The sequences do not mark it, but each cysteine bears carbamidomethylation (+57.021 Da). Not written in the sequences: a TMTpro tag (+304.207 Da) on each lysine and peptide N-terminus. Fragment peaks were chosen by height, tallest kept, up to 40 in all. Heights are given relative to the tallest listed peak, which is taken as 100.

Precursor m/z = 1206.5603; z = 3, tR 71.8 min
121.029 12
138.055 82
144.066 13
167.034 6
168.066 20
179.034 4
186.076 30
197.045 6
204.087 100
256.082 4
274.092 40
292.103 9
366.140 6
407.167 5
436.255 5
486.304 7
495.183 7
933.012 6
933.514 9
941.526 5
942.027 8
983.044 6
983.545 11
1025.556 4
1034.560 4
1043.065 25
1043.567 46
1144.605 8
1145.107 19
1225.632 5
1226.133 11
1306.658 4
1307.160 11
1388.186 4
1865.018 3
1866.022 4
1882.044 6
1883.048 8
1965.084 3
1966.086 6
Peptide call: none found

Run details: Sample species: Homo sapiens. Conditions of this sample: material: aortic valve leaflet; extract: guanidine HCl extract, glycopeptide enriched (HILIC-Z); multiplexed groups: control valve, noncalcified and calcified regions of diseased valve, pooled reference. The protease used was trypsin. Acquisition details: instrument Orbitrap Ascend, fragmentation HCD.